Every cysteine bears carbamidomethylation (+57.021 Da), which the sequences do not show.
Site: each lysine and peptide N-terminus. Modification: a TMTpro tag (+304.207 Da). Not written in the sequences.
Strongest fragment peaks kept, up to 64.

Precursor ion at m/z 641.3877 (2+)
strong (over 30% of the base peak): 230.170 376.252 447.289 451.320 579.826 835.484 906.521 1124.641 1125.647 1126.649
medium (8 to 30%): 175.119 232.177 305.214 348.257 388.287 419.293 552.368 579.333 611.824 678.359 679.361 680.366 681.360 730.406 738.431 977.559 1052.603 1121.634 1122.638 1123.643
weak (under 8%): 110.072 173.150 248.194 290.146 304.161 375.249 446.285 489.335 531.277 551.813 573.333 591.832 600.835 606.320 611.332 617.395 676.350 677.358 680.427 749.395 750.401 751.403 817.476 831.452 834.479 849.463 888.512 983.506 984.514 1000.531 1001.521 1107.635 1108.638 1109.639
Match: AAPGETK
P(correct): 98%
Mods: only the fixed ones
Calculated mass: 1280.7585 Da
Precursor mass error: +1.8 ppm
Bond coverage: 5 of 6
Observed mass: 1280.761 Da
Stretches of unproven order: G4-E5
Peak annotations: tag ion at 305.214; a1 at 348.257; b1 at 376.252; a2 at 419.293; b2 at 447.289; y1 at 451.320; y2 at 552.368; b5 at 730.406; y4 at 738.431; y5-H2O at 817.476; b6 at 831.452; y5 at 835.484; y6-H2O at 888.512; y6 at 906.521

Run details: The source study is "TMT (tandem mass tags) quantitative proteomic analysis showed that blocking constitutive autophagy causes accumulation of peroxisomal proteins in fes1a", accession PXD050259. The sample under study is from Arabidopsis thaliana. Conditions of this sample: material: seedlings; medium: MS solid medium. Protein cleavage by trypsin. How were the spectra acquired? On Q Exactive HF, using HCD.